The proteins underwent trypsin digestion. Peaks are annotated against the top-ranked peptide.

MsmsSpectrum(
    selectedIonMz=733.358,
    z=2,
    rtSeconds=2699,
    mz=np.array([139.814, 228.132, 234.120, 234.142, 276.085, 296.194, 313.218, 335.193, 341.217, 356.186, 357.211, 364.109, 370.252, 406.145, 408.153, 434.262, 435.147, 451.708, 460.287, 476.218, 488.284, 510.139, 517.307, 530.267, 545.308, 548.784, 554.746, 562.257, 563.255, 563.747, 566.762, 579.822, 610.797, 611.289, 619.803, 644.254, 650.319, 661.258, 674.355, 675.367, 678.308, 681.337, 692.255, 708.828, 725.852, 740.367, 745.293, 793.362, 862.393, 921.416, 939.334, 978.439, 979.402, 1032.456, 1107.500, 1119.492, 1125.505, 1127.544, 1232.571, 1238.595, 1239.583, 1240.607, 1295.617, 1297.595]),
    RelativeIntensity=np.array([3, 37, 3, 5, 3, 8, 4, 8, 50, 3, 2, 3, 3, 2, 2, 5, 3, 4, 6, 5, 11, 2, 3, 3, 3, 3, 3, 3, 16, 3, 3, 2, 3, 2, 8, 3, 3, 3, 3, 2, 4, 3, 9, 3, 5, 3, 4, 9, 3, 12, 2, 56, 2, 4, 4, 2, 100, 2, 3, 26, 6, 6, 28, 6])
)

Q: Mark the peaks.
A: 234.14 y2; 335.19 y3; 434.26 y4; 793.36 y7; 921.42 y8; 978.44 y9; 1125.51 y10; 563.26 y10²⁺; 1238.60 y11; 619.80 y11²⁺; 1295.62 y12; 228.13 b2; 341.22 b3; 488.28 b4; 545.31 b5; 1032.46 b9; 1232.57 b11; 1107.50 y10-H2O; 554.75 y10-NH3²⁺; 610.80 y11-H2O²⁺; 611.29 y11-NH3²⁺; 313.22 a3

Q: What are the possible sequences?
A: (cam)-IGIFGQDEDVTSK
How sure: fairly high, 85%

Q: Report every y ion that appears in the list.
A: y2, y3, y4, y7, y8, y9, y10, y11 and y12.

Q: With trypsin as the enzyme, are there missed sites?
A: Count: 0.